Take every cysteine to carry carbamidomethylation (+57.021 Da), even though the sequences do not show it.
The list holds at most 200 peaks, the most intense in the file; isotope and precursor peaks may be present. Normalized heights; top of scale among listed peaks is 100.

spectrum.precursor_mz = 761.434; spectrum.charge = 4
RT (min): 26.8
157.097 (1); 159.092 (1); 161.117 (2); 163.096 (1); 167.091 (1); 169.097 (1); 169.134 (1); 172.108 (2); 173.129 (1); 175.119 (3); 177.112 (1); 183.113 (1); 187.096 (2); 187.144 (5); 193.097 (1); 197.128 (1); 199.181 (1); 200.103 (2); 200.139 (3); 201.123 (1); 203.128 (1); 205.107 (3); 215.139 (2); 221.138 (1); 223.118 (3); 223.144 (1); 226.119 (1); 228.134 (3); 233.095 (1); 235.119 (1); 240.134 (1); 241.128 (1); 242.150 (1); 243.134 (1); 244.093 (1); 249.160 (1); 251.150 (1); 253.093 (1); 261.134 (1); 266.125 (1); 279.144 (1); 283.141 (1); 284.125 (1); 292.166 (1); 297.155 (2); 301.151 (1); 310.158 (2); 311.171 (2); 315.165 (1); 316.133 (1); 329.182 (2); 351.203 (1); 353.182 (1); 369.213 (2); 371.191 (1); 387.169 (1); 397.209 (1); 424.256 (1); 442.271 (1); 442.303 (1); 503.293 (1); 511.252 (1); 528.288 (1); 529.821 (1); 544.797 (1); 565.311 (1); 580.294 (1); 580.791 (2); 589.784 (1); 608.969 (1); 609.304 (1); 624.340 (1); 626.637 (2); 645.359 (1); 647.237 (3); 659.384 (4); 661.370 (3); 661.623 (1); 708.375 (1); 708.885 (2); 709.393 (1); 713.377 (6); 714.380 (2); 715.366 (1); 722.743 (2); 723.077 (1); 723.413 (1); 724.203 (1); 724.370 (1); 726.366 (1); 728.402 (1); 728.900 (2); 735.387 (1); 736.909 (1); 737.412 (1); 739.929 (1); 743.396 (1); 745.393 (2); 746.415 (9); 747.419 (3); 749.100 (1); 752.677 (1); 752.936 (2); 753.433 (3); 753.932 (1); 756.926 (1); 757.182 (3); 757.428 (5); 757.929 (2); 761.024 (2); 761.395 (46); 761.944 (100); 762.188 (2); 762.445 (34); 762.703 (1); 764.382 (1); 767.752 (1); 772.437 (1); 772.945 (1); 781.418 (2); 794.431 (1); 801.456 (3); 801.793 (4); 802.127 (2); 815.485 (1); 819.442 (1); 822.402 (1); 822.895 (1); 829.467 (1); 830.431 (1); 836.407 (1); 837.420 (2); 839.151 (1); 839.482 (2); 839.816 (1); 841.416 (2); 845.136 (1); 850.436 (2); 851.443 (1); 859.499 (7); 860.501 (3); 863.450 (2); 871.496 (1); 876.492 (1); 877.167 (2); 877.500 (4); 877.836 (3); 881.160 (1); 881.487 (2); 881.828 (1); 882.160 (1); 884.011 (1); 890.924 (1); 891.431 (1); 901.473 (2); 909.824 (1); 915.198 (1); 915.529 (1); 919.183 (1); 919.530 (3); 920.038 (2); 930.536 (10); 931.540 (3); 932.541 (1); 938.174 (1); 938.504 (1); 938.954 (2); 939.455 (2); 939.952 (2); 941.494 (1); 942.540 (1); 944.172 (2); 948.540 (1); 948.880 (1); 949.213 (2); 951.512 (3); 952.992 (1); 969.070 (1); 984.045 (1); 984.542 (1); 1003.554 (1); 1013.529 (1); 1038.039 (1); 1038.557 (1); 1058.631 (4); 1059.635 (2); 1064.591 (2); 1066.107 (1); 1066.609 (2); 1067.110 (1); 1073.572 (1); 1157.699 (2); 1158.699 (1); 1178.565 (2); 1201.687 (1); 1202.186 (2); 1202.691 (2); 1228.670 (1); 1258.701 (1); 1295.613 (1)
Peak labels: 175.119 [y1], 503.293 [y4], 659.384 [y6], 746.415 [y7], 859.499 [y8], 930.536 [y9], 1058.631 [y10], 529.821 [y10 2+], 1157.699 [y11], 815.485 [y16 2+], 884.011 [y17 2+], 919.530 [y18 2+], 969.070 [y19 2+], 1066.107 [y21 2+], 1201.687 [y24 2+], 801.456 [y24 3+], 839.151 [y25 3+], 877.167 [y26 3+], 948.540 [y28 3+], 200.103 [b2], 301.151 [b3], 728.402 [y7-H2O], 283.141 [b3-H2O], 284.125 [b3-NH3], 397.209 [b4-NH3], 511.252 [b5-NH3], 624.340 [b6-NH3], 781.418 [b8-H2O], 544.797 [b11-H2O 2+], 984.045 [b20-H2O 2+], 172.108 [a2], 756.926 [parent-H2O 4+], 757.182 [parent-NH3 4+], 266.125 [AHG internal], 311.171 [TIN-H2O internal], 329.182 [TIN internal], 747.419 [y7 13C], 757.428 [parent-NH3 4+ 13C], 801.793 [y24 3+ 13C], 802.127 [y24 3+ 13C2], 839.482 [y25 3+ 13C], 839.816 [y25 3+ 13C2], 860.501 [y8 13C], 877.500 [y26 3+ 13C], 877.836 [y26 3+ 13C2], 920.038 [y18 2+ 13C], 931.540 [y9 13C], 932.541 [y9 13C2], 948.880 [y28 3+ 13C], 949.213 [y28 3+ 13C2], 984.542 [b20-H2O 2+ 13C], 1059.635 [y10 13C], 1066.609 [y21 2+ 13C], 1067.110 [y21 2+ 13C2], 1158.699 [y11 13C], 1202.186 [y24 2+ 13C], 1202.691 [y24 2+ 13C2]
Possible sequences:
- QATINIGTIGHVAHGKSTVVKAISGVQTVR - firm, 99%
PTMs: none
Molecular formula: C132H228N42O40
Monoisotopic mass: 3041.7098 Da
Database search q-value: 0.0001

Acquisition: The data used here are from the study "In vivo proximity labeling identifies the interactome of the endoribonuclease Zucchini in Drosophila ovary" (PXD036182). The material is from Drosophila melanogaster. Recorded for this sample: material: ovary; genotype: transgenic Zucchini-TurboID; treatment: bait: Zucchini-TurboID; extract: streptavidin-enriched biotinylated peptides. Proteins were cut into peptides with trypsin. Fragmentation by HCD; spectra measured on Orbitrap Eclipse.